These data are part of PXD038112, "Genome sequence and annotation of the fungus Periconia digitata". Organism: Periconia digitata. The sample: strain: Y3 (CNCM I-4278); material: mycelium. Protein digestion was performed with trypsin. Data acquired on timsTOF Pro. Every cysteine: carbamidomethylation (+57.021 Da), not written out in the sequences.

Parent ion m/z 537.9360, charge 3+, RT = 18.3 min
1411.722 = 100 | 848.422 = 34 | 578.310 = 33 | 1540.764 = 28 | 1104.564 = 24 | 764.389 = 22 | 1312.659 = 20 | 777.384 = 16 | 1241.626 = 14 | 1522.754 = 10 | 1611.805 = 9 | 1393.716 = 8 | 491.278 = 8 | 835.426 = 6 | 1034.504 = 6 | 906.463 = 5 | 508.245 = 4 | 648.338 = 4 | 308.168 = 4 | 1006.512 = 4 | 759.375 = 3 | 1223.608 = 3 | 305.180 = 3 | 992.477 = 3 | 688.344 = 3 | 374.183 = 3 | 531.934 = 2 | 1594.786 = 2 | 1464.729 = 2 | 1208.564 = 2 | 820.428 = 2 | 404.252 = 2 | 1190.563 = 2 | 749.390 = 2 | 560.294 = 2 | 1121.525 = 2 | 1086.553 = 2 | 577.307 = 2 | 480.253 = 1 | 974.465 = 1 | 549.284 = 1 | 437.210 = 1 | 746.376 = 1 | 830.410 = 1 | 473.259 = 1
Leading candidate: AEVAHPTAAWSSVTGK [0.99]
Chemical formula: C71H110N20O23 | Monoisotopic mass: 1610.8053 Da | Precursor error: -11.8 ppm | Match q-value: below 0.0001 | Source protein: PH domain-containing protein (PDIGIT_LOCUS1095, A0A9W4U303)
Marked peaks: y14 (1411.722), b9 (848.422), y6 (578.310), y15 (1540.764), y11 (1104.564), y7 (764.389), y13 (1312.659), b8 (777.384), y12 (1241.626), y15-H2O (1522.754), precursor (1611.805), y14-H2O (1393.716), y5 (491.278), y8 (835.426), b10 (1034.504), y9 (906.463), b5 (508.245), int VAH (308.168), b8-H2O (759.375), y12-H2O (1223.608), y3 (305.180), b7-H2O (688.344), y7-NH3 2+ (374.183), precursor-H2O 3+ (531.934), b12 (1208.564), a9 (820.428), y4 (404.252), b12-H2O (1190.563), a8 (749.390), y6-H2O (560.294), b11 (1121.525), y11-H2O (1086.553), a5 (480.253), int EVAH (437.210), y7-H2O (746.376), b9-H2O (830.410)